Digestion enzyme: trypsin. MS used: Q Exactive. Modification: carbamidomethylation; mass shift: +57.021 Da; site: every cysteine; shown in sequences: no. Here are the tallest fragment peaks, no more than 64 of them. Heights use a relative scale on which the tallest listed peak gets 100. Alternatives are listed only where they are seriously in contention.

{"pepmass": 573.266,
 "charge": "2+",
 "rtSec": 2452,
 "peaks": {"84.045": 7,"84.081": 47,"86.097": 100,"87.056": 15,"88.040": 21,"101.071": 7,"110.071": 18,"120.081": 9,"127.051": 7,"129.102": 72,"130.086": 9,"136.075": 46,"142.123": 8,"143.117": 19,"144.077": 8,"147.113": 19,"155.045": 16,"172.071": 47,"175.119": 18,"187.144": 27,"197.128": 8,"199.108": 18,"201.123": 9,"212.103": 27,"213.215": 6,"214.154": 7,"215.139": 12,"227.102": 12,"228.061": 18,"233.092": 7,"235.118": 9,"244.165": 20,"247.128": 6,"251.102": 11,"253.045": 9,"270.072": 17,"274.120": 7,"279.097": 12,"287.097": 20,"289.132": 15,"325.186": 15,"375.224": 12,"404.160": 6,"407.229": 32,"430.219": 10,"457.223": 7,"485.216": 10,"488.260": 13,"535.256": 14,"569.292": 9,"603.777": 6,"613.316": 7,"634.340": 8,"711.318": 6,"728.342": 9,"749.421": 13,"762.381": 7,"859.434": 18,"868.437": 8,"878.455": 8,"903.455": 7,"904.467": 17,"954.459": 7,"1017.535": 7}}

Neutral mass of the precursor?
It is 1144.517 Da, since (m/z − 1.00728) × 2 gives that value.

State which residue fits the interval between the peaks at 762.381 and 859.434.
The gap equals 97.053 and corresponds to proline (P), which has a residue mass of 97.053.

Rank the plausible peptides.
NGDPNLCKDL, secure, 99%

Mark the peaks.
{"84.081": "K-NH3 immonium", "86.097": "L/I immonium", "87.056": "a1", "88.040": "D immonium", "144.077": "a2", "155.045": "b2-NH3", "172.071": "b2", "247.128": "y2", "270.072": "b3-NH3", "287.097": "b3", "325.186": "internal-PNL", "375.224": "y3", "404.160": "internal-CKD", "430.219": "y7 2+", "485.216": "internal-PNLC", "535.256": "y4", "613.316": "internal-PNLCK", "728.342": "internal-PNLCKD", "762.381": "y6", "859.434": "y7"}

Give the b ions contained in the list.
b2 and b3.

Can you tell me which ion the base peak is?
For m/z 86.097, the assignment is L/I immonium: the immonium ion of leucine or isoleucine.

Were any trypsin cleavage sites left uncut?
1: after K8.